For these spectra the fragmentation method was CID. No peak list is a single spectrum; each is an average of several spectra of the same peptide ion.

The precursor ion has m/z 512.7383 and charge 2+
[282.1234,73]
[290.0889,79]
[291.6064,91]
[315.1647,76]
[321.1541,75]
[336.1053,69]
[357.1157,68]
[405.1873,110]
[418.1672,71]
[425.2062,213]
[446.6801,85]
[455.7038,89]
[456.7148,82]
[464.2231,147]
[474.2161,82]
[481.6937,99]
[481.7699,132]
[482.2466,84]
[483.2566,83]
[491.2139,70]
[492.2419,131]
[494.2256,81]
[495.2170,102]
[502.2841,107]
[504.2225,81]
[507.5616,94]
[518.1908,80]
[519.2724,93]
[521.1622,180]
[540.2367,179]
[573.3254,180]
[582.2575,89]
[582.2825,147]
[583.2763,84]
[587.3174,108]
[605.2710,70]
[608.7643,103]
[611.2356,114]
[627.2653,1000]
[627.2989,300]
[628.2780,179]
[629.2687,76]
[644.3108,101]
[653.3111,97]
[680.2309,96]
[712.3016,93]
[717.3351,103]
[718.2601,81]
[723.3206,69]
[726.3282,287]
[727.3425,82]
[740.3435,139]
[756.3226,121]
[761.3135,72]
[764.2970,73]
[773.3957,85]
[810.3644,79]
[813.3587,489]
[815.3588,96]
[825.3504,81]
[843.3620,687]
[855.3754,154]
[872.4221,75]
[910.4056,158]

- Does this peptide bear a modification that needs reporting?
  None to report.

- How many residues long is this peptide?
  Its length is 9 residues.

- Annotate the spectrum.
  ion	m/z
y3	425.2062
y4	540.2367
y5	627.2653
y6	726.3282
y7	813.3587
y8	910.4056
y8^2+	455.7038
y2-17	321.1541
b6-18	582.2575
prec-17^2+	504.2225
int SDS	290.0889
y5 isotope	628.2780
y6 isotope	727.3425

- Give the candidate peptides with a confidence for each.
  NPSVSDSYR - 99%

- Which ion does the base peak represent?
  You are looking at y5 at m/z 627.2653, which corresponds to the last 5 residues (SDSYR), charge 1+.

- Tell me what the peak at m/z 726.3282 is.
  m/z 726.3282: y6, the last 6 residues (VSDSYR), charge 1+.